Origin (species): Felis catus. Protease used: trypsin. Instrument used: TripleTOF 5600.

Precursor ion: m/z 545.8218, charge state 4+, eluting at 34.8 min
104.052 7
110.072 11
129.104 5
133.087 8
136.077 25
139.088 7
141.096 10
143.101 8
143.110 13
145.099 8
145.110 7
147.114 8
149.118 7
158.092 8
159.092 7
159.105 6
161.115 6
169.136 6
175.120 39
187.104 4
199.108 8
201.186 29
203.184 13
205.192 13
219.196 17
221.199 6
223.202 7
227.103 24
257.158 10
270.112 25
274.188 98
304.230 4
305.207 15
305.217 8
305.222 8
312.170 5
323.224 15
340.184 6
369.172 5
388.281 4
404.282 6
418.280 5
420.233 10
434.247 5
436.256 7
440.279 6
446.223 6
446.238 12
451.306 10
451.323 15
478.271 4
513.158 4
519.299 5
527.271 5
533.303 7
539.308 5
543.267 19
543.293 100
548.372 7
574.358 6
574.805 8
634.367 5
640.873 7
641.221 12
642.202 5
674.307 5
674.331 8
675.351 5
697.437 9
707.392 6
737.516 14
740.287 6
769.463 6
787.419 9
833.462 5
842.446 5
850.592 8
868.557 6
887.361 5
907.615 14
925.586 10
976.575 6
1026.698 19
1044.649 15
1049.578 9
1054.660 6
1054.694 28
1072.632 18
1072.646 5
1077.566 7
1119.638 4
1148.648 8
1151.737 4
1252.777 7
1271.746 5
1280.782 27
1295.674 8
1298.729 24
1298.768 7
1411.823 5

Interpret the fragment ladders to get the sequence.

Charge 4+ and m/z 545.8218 put the neutral mass of the precursor at 2179.258 Da.

Stepping through the y ions from the C-terminus, beginning from water plus a proton (19.018):
y1 175.120: +156.102 = R
y2 274.188: +99.068 = V
y4 446.238: +172.050 = a gap that could be D + G
y5 543.293: +97.055 = P
y6 674.331: +131.038 = M
y7 787.419: +113.088 = L/I
Mass difference, last y ion to MH+: 1392.85 = a stretch of undetermined residues

b-ion ladder, read starting at the N-terminus, from a single proton (1.007):
b1 737.516: +736.509 = K(+304.21) with the terminal +304.21
b2 850.592: +113.076 = L/I
b3 907.615: +57.023 = G
b4 1054.694: +147.079 = F
b5 1151.737: +97.043 = P
b6 1280.782: +129.045 = E

Across the two ladders, b 1280.782 to the complement of y 787.419: 113.07 = L/I

What the steps support is [+304.2054]-K[+304.2054]LGFPELLMP[172.050]VR; they leave the rest open. Leu and Ile weigh the same, so both are written L.

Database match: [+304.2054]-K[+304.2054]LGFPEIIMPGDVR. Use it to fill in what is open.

172.050 = GD (calculated 172.048)
Its calculated mass is 2179.265 Da, and the precursor gives 2179.258.

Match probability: 99%
Annotated peaks: 543.293 (y5+), 274.188 (y2+), 175.120 (y1+), 1054.694 (b4+), 1280.782 (b6+), 1026.698 (a4+), 737.516 (b1+), 907.615 (b3+), 446.238 (y4+), 257.158 (y2-NH3+), 787.419 (y7+), 697.437 (b7++), 674.331 (y6+), 850.592 (b2+), 158.092 (y1-NH3+), 104.052 (Imm-M), 1151.737 (b5+)